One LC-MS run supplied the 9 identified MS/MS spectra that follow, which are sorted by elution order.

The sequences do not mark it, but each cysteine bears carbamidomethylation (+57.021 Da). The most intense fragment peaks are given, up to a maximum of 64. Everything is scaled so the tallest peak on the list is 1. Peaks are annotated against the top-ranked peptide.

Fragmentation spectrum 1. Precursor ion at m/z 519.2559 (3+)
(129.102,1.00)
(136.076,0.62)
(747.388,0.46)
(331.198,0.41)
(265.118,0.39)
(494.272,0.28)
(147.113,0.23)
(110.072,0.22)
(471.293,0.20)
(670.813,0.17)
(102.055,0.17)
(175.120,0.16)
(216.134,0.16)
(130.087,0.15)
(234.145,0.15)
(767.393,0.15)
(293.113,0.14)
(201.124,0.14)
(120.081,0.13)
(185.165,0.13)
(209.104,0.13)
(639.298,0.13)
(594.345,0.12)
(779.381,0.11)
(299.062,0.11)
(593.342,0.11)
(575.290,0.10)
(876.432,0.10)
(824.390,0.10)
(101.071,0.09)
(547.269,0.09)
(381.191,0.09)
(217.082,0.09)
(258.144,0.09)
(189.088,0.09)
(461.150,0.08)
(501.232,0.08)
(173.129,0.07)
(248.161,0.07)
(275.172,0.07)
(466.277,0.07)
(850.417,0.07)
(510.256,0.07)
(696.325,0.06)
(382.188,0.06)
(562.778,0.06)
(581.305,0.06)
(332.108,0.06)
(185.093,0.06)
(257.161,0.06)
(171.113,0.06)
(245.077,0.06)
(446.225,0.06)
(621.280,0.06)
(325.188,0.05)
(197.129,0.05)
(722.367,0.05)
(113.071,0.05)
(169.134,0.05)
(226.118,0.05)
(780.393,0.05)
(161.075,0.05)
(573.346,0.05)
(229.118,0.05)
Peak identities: 147.113 = y1 | 234.145 = y2 | 510.256 = y4 | 639.298 = y5 | 767.393 = y6 | 562.778 = y9(2+) | 670.813 = y11(2+) | 216.134 = b2 | 129.102 = y1-18 | 130.087 = y1-17 | 265.118 = b5-18(2+) | 696.325 = b12-18(2+) | 275.172 = a3 | 332.108 = internal SED | 461.150 = internal SEDE | 102.055 = imm. E | 120.081 = imm. F
Candidate sequences:
#1 SKSEDEIKEEFSK - 99%
Order taken from the database: S1-K2, S3-E4, D5-I7, E10-F11
Likely interfering peptide: YESLTDPSK/2 at m/z 520.25, with 293.113 = b2 | 331.198 = y3 | 446.225 = y4 | 547.269 = y5 | 747.388 = y7 | 876.432 = y8

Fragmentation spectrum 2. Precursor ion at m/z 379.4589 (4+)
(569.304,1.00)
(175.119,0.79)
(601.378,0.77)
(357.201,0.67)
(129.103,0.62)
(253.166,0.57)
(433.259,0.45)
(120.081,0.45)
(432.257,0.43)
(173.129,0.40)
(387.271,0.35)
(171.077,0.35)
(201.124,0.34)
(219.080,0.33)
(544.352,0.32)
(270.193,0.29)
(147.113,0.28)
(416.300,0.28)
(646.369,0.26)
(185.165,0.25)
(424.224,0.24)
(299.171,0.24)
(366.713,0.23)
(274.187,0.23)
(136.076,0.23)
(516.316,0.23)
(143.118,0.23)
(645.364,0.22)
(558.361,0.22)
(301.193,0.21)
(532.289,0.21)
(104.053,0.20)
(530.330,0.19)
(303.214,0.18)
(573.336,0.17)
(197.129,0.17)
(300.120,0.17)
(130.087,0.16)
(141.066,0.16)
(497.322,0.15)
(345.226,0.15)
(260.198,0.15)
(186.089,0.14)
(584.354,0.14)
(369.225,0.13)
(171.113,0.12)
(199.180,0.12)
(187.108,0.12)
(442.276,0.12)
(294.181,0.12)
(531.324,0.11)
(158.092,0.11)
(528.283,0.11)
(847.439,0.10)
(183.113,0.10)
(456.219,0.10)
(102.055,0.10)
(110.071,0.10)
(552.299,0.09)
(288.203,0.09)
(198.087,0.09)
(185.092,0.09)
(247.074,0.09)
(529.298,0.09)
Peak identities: 175.119 = y1 | 303.214 = y2 | 416.300 = y3 | 544.352 = y4 | 601.378 = y5 | 301.193 = y5(2+) | 366.713 = y6(2+) | 847.439 = y7 | 424.224 = y7(2+) | 270.193 = b2 | 569.304 = b5 | 158.092 = y1-17 | 584.354 = y5-17 | 253.166 = b2-17 | 299.171 = internal GQI | 300.120 = internal PSD | 456.219 = internal RPSD | 104.053 = imm. M
Candidate sequences:
#1 IRPSDVDMGQIKR - 99%
Order taken from the database: I1-R2, P3-D5

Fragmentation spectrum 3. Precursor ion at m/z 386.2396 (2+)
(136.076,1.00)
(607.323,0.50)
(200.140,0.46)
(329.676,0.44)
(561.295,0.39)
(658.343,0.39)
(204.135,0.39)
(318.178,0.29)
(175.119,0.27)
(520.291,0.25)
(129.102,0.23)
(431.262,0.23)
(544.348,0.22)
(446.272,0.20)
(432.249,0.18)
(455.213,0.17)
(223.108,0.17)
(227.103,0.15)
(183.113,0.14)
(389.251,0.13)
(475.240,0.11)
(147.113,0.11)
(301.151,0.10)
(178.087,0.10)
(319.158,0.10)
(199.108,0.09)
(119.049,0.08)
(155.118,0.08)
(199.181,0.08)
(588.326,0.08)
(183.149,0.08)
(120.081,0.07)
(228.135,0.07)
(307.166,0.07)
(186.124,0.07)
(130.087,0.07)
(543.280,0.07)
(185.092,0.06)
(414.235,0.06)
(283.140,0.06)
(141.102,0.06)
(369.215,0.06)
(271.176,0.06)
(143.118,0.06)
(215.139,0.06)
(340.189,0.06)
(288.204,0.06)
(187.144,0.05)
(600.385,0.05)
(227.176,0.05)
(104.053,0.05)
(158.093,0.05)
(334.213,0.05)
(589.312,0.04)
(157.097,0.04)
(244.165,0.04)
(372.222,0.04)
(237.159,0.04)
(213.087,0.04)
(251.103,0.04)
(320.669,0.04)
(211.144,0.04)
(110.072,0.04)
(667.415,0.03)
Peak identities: 147.113 = y1 | 204.135 = y2 | 318.178 = y3 | 431.262 = y4 | 544.348 = y5 | 228.135 = b2 | 129.102 = y1-18 | 130.087 = y1-17 | 186.124 = y2-18 | 301.151 = y3-17 | 414.235 = y4-17 | 200.140 = a2
Candidate sequences:
#1 NLLINGK - 95%
Order taken from the database: N1-L2

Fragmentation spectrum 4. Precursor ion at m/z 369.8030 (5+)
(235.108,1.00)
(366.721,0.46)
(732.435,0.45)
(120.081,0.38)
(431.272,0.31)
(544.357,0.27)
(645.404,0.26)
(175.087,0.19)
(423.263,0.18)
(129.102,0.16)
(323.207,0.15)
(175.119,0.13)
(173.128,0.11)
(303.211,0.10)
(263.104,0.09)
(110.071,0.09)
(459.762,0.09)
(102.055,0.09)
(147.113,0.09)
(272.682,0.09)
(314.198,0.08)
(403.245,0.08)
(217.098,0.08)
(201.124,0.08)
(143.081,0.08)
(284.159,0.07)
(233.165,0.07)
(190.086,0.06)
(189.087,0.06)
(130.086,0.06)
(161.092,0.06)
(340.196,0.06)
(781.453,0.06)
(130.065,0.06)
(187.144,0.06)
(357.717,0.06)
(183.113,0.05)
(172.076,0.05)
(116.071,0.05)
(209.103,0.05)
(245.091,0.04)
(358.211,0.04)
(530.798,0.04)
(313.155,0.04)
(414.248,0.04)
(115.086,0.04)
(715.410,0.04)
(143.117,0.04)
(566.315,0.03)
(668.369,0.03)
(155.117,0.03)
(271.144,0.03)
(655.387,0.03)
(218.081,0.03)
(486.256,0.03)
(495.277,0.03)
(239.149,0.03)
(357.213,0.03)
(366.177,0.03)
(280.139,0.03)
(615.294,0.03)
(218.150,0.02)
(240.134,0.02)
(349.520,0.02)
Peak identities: 147.113 = y1 | 668.369 = y6 | 781.453 = y7 | 459.762 = y8(2+) | 495.277 = y9(2+) | 530.798 = y10(2+) | 566.315 = y11(2+) | 357.213 = b3 | 486.256 = b4 | 615.294 = b5 | 129.102 = y1-18 | 130.086 = y1-17 | 102.055 = imm. E | 110.071 = imm. H
Candidate sequences:
#1 KLDEEVAAAHLDHLGVK - 90%
Order taken from the database: K1-D3, D12-V16

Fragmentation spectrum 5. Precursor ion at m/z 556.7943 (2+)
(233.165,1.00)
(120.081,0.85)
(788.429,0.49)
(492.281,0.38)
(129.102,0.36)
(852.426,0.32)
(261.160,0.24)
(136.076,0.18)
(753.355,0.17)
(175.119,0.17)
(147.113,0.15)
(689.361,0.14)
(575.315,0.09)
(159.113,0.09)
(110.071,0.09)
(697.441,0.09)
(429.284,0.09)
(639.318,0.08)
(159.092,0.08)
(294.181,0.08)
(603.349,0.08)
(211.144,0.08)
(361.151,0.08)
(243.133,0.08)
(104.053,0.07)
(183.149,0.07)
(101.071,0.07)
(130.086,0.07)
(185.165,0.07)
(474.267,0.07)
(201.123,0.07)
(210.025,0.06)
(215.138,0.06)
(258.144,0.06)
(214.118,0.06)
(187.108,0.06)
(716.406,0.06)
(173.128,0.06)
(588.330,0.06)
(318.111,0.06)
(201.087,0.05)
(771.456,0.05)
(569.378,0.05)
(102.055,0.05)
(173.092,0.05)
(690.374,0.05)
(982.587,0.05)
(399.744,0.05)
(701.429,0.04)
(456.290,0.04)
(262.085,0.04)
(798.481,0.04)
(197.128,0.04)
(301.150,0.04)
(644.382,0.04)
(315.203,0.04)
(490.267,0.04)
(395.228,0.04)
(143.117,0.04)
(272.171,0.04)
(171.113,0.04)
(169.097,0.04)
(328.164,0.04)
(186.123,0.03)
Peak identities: 147.113 = y1 | 294.181 = y2 | 395.228 = y3 | 492.281 = y4 | 639.318 = y5 | 753.355 = y6 | 852.426 = y7 | 261.160 = b2 | 474.267 = b4 | 129.102 = y1-18 | 130.086 = y1-17 | 575.315 = y5-64 | 689.361 = y6-64 | 788.429 = y7-64 | 233.165 = a2 | 186.123 = internal VN-28 | 214.118 = internal VN | 262.085 = internal NM(ox) | 361.151 = internal VNM(ox) | 104.053 = imm. M | 120.081 = imm. F
Candidate sequences:
#1 FIVNM(ox)PTFK - 99%
Order taken from the database: F1-I2

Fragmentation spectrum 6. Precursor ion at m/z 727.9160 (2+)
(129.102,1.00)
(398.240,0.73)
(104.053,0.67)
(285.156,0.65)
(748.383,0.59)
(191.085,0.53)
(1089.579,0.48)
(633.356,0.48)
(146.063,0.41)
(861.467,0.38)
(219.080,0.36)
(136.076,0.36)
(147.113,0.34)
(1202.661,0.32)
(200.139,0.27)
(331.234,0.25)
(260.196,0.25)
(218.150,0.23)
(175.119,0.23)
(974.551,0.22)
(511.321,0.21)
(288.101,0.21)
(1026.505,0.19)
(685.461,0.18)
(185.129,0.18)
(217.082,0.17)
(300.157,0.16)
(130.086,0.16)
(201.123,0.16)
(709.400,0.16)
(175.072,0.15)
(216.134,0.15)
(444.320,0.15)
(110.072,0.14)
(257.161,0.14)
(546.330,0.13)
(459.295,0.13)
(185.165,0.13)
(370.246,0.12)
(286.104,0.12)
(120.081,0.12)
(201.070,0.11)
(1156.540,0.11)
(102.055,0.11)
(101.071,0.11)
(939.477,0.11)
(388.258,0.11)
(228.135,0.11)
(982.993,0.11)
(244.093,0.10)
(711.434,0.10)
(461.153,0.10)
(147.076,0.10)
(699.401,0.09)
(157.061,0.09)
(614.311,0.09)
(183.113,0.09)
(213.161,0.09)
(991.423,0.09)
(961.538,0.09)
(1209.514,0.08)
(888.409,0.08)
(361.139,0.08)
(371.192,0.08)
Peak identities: 147.113 = y1 | 218.150 = y2 | 331.234 = y3 | 961.538 = b8 | 129.102 = y1-18 | 130.086 = y1-17 | 200.139 = y2-18 | 201.123 = y2-17 | 101.071 = imm. Q | 102.055 = imm. E | 136.076 = imm. Y
Candidate sequences:
#1 KYQSIIVEYIAK - 90%
Order taken from the database: K1-E8
Likely interfering peptide: MSSSEEDSKIDLLDSSAQLK/3 at m/z 728.35, with 219.080 = b2 | 260.196 = y2 | 388.258 = y3 | 459.295 = y4 | 633.356 = y6 | 748.383 = y7 | 861.467 = y8 | 974.551 = y9 | 1089.579 = y10 | 1202.661 = y11

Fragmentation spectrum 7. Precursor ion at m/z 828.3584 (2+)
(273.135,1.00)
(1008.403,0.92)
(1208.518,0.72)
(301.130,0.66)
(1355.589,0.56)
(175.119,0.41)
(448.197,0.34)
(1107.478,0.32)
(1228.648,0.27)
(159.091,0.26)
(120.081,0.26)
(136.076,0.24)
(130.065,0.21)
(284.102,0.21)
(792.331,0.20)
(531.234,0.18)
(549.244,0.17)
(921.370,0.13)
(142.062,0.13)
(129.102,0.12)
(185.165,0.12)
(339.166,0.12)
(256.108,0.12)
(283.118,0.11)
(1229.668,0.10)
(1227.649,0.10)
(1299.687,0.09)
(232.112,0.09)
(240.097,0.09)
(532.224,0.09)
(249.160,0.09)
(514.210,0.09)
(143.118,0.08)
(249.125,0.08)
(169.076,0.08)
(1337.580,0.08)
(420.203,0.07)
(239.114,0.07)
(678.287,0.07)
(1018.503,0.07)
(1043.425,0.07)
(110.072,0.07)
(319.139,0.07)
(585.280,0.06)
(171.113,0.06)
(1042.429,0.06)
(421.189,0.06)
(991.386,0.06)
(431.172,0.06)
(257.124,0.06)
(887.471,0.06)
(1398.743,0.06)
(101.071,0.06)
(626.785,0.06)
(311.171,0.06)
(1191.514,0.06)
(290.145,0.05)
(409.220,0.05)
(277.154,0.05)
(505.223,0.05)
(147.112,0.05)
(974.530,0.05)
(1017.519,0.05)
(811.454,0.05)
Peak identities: 175.119 = y1 | 290.145 = y2 | 421.189 = y3 | 678.287 = y5 | 792.331 = y6 | 921.370 = y7 | 1008.403 = y8 | 1208.518 = y10 | 1355.589 = y11 | 301.130 = b2 | 448.197 = b3 | 549.244 = b4 | 1107.478 = b9 | 991.386 = y8-17 | 1337.580 = y11-18 | 283.118 = b2-18 | 284.102 = b2-17 | 431.172 = b3-17 | 531.234 = b4-18 | 532.224 = b4-17 | 273.135 = a2 | 420.203 = a3 | 249.125 = internal FT | 101.071 = imm. Q | 120.081 = imm. F | 159.091 = imm. W
Candidate sequences:
#1 NWFTVSENEQMDR - 99%
Order taken from the database: N1-W2

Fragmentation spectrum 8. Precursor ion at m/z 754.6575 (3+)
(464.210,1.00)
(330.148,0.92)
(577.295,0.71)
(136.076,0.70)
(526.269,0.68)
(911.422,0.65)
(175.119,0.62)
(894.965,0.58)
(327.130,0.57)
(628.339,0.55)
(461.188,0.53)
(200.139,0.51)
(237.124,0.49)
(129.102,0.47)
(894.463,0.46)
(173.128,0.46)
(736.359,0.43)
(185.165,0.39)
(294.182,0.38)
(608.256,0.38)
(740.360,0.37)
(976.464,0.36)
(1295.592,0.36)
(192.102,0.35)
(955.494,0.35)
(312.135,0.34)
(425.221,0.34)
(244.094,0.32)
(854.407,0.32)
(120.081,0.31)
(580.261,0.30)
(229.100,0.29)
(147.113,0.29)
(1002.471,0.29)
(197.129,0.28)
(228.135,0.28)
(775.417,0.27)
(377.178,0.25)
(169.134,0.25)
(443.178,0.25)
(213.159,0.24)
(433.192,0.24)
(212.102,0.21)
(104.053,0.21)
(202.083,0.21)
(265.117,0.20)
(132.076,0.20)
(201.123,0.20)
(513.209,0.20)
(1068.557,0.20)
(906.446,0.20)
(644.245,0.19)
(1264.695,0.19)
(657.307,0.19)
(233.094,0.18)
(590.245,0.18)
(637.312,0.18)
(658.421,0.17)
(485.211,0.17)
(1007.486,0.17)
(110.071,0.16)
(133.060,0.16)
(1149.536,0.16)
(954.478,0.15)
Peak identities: 175.119 = y1 | 377.178 = y3 | 464.210 = y4 | 577.295 = y5 | 740.360 = y6 | 854.407 = y7 | 911.422 = y8 | 265.117 = b2 | 237.124 = a2 | 327.130 = internal PND | 513.209 = internal PNDW | 104.053 = imm. M | 136.076 = imm. Y
Candidate sequences:
#1 YTPNDWMNSNQGNYLSSDR - 90%
Order taken from the database: Y1-T2, P3-Q11, S17-D18

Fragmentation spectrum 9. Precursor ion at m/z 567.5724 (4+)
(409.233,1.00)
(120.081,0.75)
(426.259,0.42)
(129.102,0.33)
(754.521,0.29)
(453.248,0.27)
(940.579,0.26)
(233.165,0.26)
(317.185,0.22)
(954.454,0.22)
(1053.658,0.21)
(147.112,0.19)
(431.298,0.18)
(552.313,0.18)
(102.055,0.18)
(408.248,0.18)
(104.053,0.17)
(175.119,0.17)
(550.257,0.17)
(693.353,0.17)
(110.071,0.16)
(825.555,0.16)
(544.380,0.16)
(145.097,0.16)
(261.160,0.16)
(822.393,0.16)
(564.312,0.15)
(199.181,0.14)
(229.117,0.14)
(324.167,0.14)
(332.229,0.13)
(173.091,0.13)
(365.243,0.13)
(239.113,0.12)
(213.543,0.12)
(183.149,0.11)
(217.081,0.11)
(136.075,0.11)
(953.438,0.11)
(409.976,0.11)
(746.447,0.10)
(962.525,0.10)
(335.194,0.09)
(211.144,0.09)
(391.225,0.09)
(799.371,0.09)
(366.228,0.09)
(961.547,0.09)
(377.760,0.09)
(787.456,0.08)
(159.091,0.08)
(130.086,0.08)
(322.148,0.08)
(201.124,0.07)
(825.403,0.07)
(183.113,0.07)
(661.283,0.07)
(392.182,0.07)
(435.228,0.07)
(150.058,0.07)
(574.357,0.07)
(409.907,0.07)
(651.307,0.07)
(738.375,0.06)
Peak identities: 147.112 = y1 | 332.229 = y3 | 431.298 = y4 | 544.380 = y5 | 754.521 = y7 | 377.760 = y7(2+) | 825.555 = y8 | 940.579 = y9 | 1053.658 = y10 | 239.113 = b2 | 453.248 = b4 | 552.313 = b5 | 738.375 = b7 | 825.403 = b8 | 954.454 = b9 | 129.102 = y1-18 | 130.086 = y1-17 | 322.148 = b3-18 | 435.228 = b4-18 | 102.055 = imm. E | 110.071 = imm. H | 120.081 = imm. F
Candidate sequences:
#1 HTTIVADSEFLLDAPIIVGKK - 99%
Order taken from the database: H1-T2, T3-I4, A6-D7, F10-L11, P15-I16, G19-K20
Likely interfering peptide: IKDYLLMEEEFIR/3 at m/z 566.96, with 175.119 = y1 | 564.312 = y4 | 693.353 = y5 | 746.447 = b6 | 822.393 = y6 | 953.438 = y7

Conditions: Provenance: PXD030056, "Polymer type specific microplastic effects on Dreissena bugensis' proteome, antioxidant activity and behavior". This sample is of Dreissena rostriformis bugensis origin. Recorded for this sample: material: digestive gland. Proteolysis was carried out with trypsin. Instrument | Q Exactive HF-X.